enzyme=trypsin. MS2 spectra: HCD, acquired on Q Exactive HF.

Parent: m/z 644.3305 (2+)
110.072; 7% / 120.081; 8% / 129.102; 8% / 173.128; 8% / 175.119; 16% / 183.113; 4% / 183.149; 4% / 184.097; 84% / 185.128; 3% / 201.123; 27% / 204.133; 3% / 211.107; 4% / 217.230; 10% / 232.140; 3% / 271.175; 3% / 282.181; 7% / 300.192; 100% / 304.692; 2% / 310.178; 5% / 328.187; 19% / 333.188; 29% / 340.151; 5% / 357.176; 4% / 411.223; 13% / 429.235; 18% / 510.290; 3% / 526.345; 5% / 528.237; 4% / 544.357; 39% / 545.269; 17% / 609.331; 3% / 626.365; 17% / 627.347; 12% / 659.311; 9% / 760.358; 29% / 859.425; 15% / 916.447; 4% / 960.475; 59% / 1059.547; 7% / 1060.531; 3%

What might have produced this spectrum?
* K[+100.0160]VTVTNPDTGR (99%)

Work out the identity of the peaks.
175.119 (y1), 201.123 (a1), 232.140 (y2), 300.192 (a2), 310.178 (b2-H2O), 328.187 (b2), 333.188 (y3), 411.223 (b3-H2O), 429.235 (b3), 510.290 (b4-H2O), 528.237 (y5-NH3), 545.269 (y5), 659.311 (y6), 760.358 (y7), 859.425 (y8), 960.475 (y9), 1059.547 (y10)

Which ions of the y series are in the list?
y1, y2, y3, y5, y6, y7, y8, y9 and y10.

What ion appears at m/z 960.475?
m/z 960.475, ion y9, the last 9 residues (TVTNPDTGR), charge 1+.